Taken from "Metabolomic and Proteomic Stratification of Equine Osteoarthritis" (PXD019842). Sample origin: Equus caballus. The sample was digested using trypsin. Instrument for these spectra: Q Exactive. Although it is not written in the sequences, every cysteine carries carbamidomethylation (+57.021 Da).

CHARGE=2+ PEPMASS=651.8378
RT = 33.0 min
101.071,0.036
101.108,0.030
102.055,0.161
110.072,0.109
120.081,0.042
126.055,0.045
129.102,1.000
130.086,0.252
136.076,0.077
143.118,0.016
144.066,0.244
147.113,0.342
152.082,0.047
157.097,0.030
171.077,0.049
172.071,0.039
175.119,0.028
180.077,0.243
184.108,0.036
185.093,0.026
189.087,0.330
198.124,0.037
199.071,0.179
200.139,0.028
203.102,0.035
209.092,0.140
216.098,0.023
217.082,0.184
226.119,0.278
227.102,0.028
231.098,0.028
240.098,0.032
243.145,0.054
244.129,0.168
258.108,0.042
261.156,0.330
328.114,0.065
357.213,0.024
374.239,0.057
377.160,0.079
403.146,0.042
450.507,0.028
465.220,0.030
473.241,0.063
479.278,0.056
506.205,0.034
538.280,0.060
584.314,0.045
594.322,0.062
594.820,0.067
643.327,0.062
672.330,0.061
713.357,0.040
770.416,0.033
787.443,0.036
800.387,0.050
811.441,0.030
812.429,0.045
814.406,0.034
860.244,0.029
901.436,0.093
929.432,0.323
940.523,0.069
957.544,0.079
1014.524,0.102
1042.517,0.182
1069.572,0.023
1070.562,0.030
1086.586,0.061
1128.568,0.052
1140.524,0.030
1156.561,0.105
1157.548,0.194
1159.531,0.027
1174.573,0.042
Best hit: DTEGLRQELNK
Match probability: 0.99
Theoretical neutral mass: 1301.6575 Da
Precursor error: +2.7 ppm
Share of listed intensity explained: 68%
Backbone bonds with an ion: 10 of 10
Precursor neutral mass: 1301.661 Da
What each peak is: [(147.11, "y1"), (261.16, "y2"), (374.24, "y3"), (787.44, "y6"), (957.54, "y8"), (479.28, "y8^2"), (1086.59, "y9"), (594.32, "y10^2"), (217.08, "b2"), (403.15, "b4"), (672.33, "b6"), (800.39, "b7"), (929.43, "b8"), (465.22, "b8^2"), (1042.52, "b9"), (1156.56, "b10"), (129.10, "y1-H2O"), (130.09, "y1-NH3"), (243.15, "y2-H2O"), (244.13, "y2-NH3"), (357.21, "y3-NH3"), (770.42, "y6-NH3"), (940.52, "y8-NH3"), (1069.57, "y9-NH3"), (199.07, "b2-H2O"), (328.11, "b3-H2O"), (189.09, "a2"), (901.44, "a8"), (1014.52, "a9"), (1128.57, "a10"), (643.33, "prec-NH3^2"), (203.10, "internal TE-CO"), (231.10, "internal TE"), (240.10, "internal QE-H2O"), (258.11, "internal QE"), (101.07, "immonium Q"), (101.11, "immonium K"), (102.06, "immonium E"), (594.82, "y10^2+i")]